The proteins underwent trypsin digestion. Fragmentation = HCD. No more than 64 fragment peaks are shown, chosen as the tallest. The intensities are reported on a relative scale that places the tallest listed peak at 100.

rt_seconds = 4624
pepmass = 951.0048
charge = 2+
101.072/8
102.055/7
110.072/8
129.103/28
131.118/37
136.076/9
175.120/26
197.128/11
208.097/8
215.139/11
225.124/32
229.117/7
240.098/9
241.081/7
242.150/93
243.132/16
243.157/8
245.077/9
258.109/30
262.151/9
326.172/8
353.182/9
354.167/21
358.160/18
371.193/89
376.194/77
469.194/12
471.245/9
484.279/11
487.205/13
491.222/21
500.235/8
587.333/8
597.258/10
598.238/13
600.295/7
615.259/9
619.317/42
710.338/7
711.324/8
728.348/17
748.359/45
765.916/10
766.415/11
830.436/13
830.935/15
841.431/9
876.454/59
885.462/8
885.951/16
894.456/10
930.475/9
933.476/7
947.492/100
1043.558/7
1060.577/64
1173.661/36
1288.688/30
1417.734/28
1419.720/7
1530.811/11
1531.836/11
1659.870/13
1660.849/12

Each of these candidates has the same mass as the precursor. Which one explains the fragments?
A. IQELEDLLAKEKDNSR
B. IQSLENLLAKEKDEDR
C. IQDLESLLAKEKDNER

A, i.e. IQELEDLLAKEKDNSR. b and y ions that find a matching peak: 23 for A, 5 for B and 5 for C.

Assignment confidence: 99%
Fragment matches: {"101.072": "imm. Q", "102.055": "imm. E", "175.120": "y1", "215.139": "internal EL-CO", "225.124": "b2-NH3", "229.117": "internal DL", "240.098": "internal QE-H2O", "242.150": "b2", "243.132": "internal EL", "245.077": "internal ED", "258.109": "internal QE", "262.151": "y2", "353.182": "b3-H2O", "354.167": "b3-NH3", "358.160": "internal LED", "371.193": "b3", "376.194": "y3", "471.245": "internal LEDL", "484.279": "b4", "487.205": "internal ELED", "491.222": "y4", "500.235": "internal QELE", "587.333": "y10++", "619.317": "y5", "710.338": "b6-H2O", "711.324": "b6-NH3", "728.348": "b6", "748.359": "y6", "765.916": "y13++", "766.415": "y13++ M+1", "830.436": "y14++", "830.935": "y14++ M+1", "841.431": "b7", "876.454": "y7", "885.462": "y15-H2O++", "885.951": "y15-NH3++", "894.456": "y15++", "947.492": "y8", "1043.558": "y9-NH3", "1060.577": "y9", "1173.661": "y10", "1288.688": "y11", "1417.734": "y12", "1530.811": "y13", "1659.870": "y14"}